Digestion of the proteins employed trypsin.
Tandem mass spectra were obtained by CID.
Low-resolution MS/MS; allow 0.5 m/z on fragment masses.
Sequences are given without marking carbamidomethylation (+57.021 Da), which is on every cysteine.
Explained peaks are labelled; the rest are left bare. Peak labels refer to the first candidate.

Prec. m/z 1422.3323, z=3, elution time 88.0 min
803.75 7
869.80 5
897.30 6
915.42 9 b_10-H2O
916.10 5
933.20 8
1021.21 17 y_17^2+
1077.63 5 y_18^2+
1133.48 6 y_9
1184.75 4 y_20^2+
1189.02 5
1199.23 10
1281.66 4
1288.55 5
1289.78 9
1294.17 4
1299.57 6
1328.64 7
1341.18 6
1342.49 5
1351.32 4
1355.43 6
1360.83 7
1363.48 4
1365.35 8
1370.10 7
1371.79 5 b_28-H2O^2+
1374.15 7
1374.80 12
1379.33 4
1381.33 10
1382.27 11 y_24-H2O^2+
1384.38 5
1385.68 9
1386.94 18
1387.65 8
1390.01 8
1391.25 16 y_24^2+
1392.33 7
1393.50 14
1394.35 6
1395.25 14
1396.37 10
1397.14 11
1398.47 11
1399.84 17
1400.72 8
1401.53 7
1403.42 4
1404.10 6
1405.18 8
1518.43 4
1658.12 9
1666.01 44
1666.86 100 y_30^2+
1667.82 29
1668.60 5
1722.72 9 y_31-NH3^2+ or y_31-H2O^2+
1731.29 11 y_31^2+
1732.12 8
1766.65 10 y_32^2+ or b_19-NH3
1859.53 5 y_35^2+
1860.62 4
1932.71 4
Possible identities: {"LTSVFGGAAEPPQGGN[+0.9840]PDSNTLISDMTTVICLDDYHSLDR": "uncertain, 45%", "LTSVFGGAAEPPQGGNPDSN[+0.9840]TLISDMTTVICLDDYHSLDR": "outside chance, 15%", "LTSVFGGAAEPPQ[+0.9840]GGNPDSNTLISDMTTVICLDDYHSLDR": "outside chance, 10%", "LTSVFGGAAEPPQGGNPDSNTLISDMTTVICLDDYHSLDR via the M+1 peak": "outside chance, 10%", "other": "outside chance, 20%"}